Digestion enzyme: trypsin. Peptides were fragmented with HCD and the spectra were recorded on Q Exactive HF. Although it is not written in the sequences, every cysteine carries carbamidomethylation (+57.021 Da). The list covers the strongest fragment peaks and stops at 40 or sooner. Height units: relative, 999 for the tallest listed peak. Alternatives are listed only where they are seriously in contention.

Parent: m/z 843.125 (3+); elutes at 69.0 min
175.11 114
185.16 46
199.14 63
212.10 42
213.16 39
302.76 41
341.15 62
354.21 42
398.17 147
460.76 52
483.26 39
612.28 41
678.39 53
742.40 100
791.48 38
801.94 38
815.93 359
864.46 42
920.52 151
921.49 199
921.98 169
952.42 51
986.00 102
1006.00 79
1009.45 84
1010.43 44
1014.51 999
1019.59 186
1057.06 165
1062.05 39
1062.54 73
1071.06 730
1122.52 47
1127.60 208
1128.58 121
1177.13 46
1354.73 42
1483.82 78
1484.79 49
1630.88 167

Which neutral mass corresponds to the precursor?
Neutral mass: 2526.353 Da; formula: (m/z − 1.00728) × 3.

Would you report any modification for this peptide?
No reportable modification.

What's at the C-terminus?
G, that is, glycine.

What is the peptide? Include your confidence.
KGPAPLNLEVPTHEFPNEGLLVVG
How sure: 99%

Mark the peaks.
175.11 (y2) | 354.21 (b4) | 678.39 (b7) | 791.48 (b8) | 920.52 (b9) | 460.76 (b9++) | 1019.59 (b10) | 1354.73 (b13) | 742.40 (b14++) | 1630.88 (b15) | 815.93 (b15++) | 864.46 (b16++) | 921.49 (b17++) | 986.00 (b18++) | 1014.51 (b19++) | 1071.06 (b20++) | 1127.60 (b21++) | 1177.13 (b22++) | 1006.00 (b19-NH3++) | 1062.05 (b20-H2O++) | 1062.54 (b20-NH3++) | 185.16 (int LV-CO) | 199.14 (int VV) | 212.10 (int PN) | 213.16 (int LV) | 341.15 (int PNE) | 398.17 (int PNEG) | 612.28 (int PTHEF)